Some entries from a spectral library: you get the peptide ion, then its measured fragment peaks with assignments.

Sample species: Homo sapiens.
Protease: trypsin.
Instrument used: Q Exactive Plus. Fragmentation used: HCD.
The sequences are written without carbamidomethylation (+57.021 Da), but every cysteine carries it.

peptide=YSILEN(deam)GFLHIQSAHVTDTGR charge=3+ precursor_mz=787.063
BEGIN PEAKS
101.071 0.13 (Imm-Q)
102.056 0.12 (Imm-E)
110.072 0.42 (Imm-H)
120.081 0.53 (Imm-F)
129.102 0.31
130.086 0.18
136.076 1.00 (Imm-Y)
141.102 0.10
147.113 0.37
157.133 0.30
159.092 0.38
169.134 0.15
173.128 0.10
175.119 0.47 (y1)
185.129 0.23
199.180 0.15
200.139 0.12
201.123 0.31
202.082 0.41
215.139 0.14
228.135 0.13
230.114 0.11
233.093 0.11 (b2-H2O)
233.128 0.19
240.097 0.12
241.081 0.19
246.182 0.10
251.102 0.30 (b2)
258.107 0.10
261.121 0.25
262.141 0.11
286.137 0.10
315.166 0.34
333.189 0.13 (y3)
346.175 0.37 (b3-H2O)
432.256 0.13
470.258 0.15
471.135 0.38
622.303 0.13
661.334 0.10 (y12++)
674.340 0.53
777.878 0.53
819.925 0.11 (y15++)
838.874 0.09
839.371 0.16
877.429 0.41 (y16++)
887.893 0.19
901.491 0.16
933.446 0.11 (y17-NH3++)
941.956 0.30 (y17++)
943.458 0.11 (y9)
972.523 0.40
980.464 0.11
981.496 0.16
989.486 0.10 (y18-H2O++)
998.493 0.17 (y18++)
1053.523 0.11 (y10-H2O)
1056.510 0.13
1071.514 0.34 (y10)
1077.776 0.10
1144.534 0.13
1165.563 0.10
1213.538 0.09
1321.631 0.13
END PEAKS
Confidence: 98%

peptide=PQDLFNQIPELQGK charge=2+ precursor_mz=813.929
BEGIN PEAKS
101.071 0.14 (Imm-Q)
104.053 0.08
110.072 0.56
115.087 0.12
120.081 0.50 (Imm-F)
129.102 0.29 (y1-H2O)
136.076 0.42
147.113 0.28 (y1)
157.133 0.07
159.077 0.09
159.091 0.09
175.119 0.51
185.164 0.08
186.124 0.09 (y2-H2O)
197.128 0.09
198.123 0.08 (a2)
201.122 0.14
204.134 0.10 (y2)
215.138 0.10
217.136 0.10
226.118 0.29 (b2)
227.103 0.13
228.134 0.83
229.118 0.13
232.075 0.39
243.132 0.08
245.130 0.09
246.156 0.08
253.093 0.10
254.150 0.14
273.135 0.14
276.166 0.27
301.129 0.13
327.201 0.24
332.194 0.10 (y3)
341.145 0.59 (b3)
343.161 0.10
345.158 0.29
346.156 0.08
371.203 0.08
401.214 0.13
445.278 0.10 (y4)
454.228 0.13 (b4)
632.305 0.08
671.371 1.00 (y6)
784.456 0.25 (y7)
796.400 0.09
885.468 0.31
939.478 0.08
956.508 0.31
957.498 0.08
967.404 0.11
968.405 0.26
992.427 0.10
1070.020 0.10
1071.531 0.37
1167.527 0.08
1168.521 0.27
1170.602 0.27
1281.625 0.29
1299.655 0.13
1309.553 0.08
1401.737 0.07 (y12)
1439.723 0.08
END PEAKS
Confidence: 99%

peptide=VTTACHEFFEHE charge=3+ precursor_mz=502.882
BEGIN PEAKS
102.055 0.08 (Imm-E)
104.053 0.05
110.072 1.00 (Imm-H)
120.081 0.13 (Imm-F)
128.107 0.19
129.102 0.15
130.086 0.09
133.043 0.09 (Imm-C(cam))
136.076 0.12
138.091 0.05
141.066 0.05
143.118 0.05
145.097 0.06
147.113 0.11
155.118 0.05
159.077 0.05
166.061 0.16
173.128 0.90 (a2)
175.120 0.15
183.113 0.08 (b2-H2O)
185.092 0.05
186.123 0.04
201.123 0.33 (b2)
212.103 0.09
220.108 0.07
237.135 0.15
243.133 0.05
251.122 0.08
267.108 0.07 (y2-H2O)
269.106 0.12
285.119 0.22 (y2)
288.202 0.05
393.211 0.11
402.216 0.05
414.164 0.05 (y3)
416.300 0.05
436.755 0.05
451.265 0.07
458.757 0.05
469.216 0.06
487.704 0.06 (y7++)
545.343 0.06
561.234 0.06 (y4)
567.721 0.08 (y8++)
603.237 0.05 (y9++)
634.787 0.05
653.324 0.16
653.759 0.07 (y10++)
654.346 0.05
674.383 0.17
676.329 0.13
690.282 0.05 (y5-H2O)
704.279 0.05 (y11++)
708.296 0.07 (y5)
774.421 0.05
775.411 0.08
785.416 0.06
790.395 0.09
803.425 0.38
837.339 0.06 (y6)
846.433 0.05
861.426 0.04
974.401 0.07 (y7)
1022.402 0.06
END PEAKS
Confidence: 99%

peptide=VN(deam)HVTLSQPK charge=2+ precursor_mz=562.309
BEGIN PEAKS
101.072 0.08 (Imm-Q)
110.072 0.59 (Imm-H)
120.081 0.11
129.102 0.30 (y1-H2O)
130.086 0.07 (y1-NH3)
136.076 0.07
147.113 0.21 (y1)
156.077 0.15
164.118 0.06
166.061 0.07
175.119 0.10
183.113 0.06 (internal VT-H2O)
187.144 0.05 (internal TL-CO)
201.123 0.07 (internal VT)
209.140 0.15 (internal HV-CO)
215.139 0.08 (internal TL)
216.099 0.04 (internal SQ)
219.150 0.10
223.155 0.07
225.099 0.23 (internal N(deam)H-CO)
226.155 0.23 (y2-H2O)
234.123 0.08
235.082 0.07
236.066 0.03
237.135 0.16 (internal HV)
244.166 1.00 (y2)
251.150 0.17
253.093 0.27 (internal N(deam)H)
281.088 0.23
306.156 0.06
324.167 0.11 (a3)
334.150 0.31 (b3-H2O)
335.133 0.11 (b3-NH3)
352.162 0.55 (b3)
354.213 0.05 (y3-H2O)
355.198 0.07 (y3-NH3)
372.225 0.04 (y3)
379.209 0.03
405.223 0.05
423.236 0.11 (a4)
433.219 0.10 (b4-H2O)
434.730 0.06
451.228 0.16 (b4)
455.262 0.47 (y8++)
459.256 0.15 (y4)
483.257 0.24
503.769 0.23 (y9-H2O++)
512.775 0.25 (y9++)
553.306 0.19 (precursor-H2O++)
572.344 0.09 (y5)
647.350 0.06 (b6-H2O)
660.402 0.08
665.356 0.03 (b6)
673.389 0.85 (y6)
734.389 0.06 (b7-H2O)
752.398 0.03 (b7)
772.456 0.53 (y7)
781.381 0.03
855.457 0.05
862.440 0.05 (b8-H2O)
868.448 0.06
872.476 0.05
876.419 0.10
1024.539 0.07 (y9)
END PEAKS
Confidence: 99%